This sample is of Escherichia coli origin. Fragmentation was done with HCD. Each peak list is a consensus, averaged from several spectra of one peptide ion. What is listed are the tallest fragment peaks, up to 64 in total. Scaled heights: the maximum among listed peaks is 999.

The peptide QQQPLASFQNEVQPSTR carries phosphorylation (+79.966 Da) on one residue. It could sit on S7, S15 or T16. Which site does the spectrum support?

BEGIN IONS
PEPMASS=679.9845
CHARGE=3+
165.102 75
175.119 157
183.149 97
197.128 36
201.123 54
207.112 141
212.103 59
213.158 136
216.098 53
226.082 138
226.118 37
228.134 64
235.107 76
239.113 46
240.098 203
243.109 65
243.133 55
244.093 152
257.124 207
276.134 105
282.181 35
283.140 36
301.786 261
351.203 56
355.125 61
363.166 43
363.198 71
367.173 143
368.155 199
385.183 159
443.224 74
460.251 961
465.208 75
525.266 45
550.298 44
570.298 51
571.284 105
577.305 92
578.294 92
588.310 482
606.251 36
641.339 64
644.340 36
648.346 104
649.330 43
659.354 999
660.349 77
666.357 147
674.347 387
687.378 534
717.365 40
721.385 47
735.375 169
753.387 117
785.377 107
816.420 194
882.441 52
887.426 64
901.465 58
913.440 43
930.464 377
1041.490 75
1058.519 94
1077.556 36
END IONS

The evidence from y4 at 460.251, y5 at 588.310 and y6 at 687.378 fits S7 and not S15. Looking at y4 at 460.251, y5 at 588.310 and y6 at 687.378, the match is with S7, not with T16. Localized to S7: QQQPLAS[Phospho]FQNEVQPSTR.

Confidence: 99%
Assigned peaks: [(175.119, "y1"), (216.098, "int(NE-CO)"), (226.082, "int(NE-H2O)"), (226.118, "int(QP)"), (228.134, "int(VQ)"), (239.113, "b2-H2O"), (240.098, "b2-NH3"), (243.109, "int(QN)"), (244.093, "int(NE)"), (257.124, "b2"), (276.134, "int(FQ)"), (282.181, "int(PLA)"), (363.198, "y3"), (367.173, "b3-H2O"), (368.155, "b3-NH3"), (385.183, "b3"), (443.224, "y4-NH3"), (460.251, "y4"), (465.208, "b4-NH3"), (570.298, "y5-H2O"), (571.284, "y5-NH3"), (577.305, "b5-H2O"), (578.294, "b5-NH3"), (588.310, "y5"), (648.346, "b6-H2O"), (649.330, "b6-NH3"), (666.357, "b6"), (687.378, "y6"), (735.375, "b7-H3PO4"), (816.420, "y7"), (882.441, "b8-H3PO4"), (913.440, "y8-NH3"), (930.464, "y8"), (1041.490, "y9-NH3"), (1058.519, "y9")]